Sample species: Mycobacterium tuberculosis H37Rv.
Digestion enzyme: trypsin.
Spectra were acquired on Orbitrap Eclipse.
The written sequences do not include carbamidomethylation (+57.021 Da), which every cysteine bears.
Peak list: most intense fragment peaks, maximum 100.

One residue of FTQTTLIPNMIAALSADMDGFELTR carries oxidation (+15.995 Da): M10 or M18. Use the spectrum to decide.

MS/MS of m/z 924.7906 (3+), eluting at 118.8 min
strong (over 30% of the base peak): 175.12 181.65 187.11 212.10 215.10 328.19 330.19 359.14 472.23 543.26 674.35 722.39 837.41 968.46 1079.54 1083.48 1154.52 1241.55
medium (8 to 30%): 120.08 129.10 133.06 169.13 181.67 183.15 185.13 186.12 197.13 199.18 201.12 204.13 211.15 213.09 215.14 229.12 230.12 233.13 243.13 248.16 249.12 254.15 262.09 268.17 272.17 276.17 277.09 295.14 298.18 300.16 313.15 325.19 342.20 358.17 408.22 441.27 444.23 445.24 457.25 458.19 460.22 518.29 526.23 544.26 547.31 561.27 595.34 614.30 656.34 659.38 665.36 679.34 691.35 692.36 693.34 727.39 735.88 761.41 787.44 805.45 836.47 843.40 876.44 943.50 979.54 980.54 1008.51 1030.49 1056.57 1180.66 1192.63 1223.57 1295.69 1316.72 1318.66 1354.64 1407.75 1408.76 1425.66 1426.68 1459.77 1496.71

y9 at 1083.48, y10 at 1154.52 and y11 at 1241.55 can be explained by M10 but not by M18. FTQTTLIPNM(+15.99)IAALSADMDGFELTR, with M10 as the site.

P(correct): 99%
Labelled peaks:
120.08  immonium F
175.12  y1
186.12  y3-H2O^2+
249.12  b2
276.17  y2
325.19  int. IPN
359.14  int. PNM(+15.99)
460.22  b4-H2O
472.23  int. IPNM(+15.99)
518.29  y4
543.26  int. PNM(+15.99)IA
561.27  b5-H2O
614.30  int. PNM(+15.99)IAA
665.36  y5
674.35  b6-H2O
692.36  b6
722.39  y6
787.44  b7-H2O
805.45  b7
837.41  y7
968.46  y8
1083.48  y9
1154.52  y10
1241.55  y11
1354.64  y12
1425.66  y13
1496.71  y14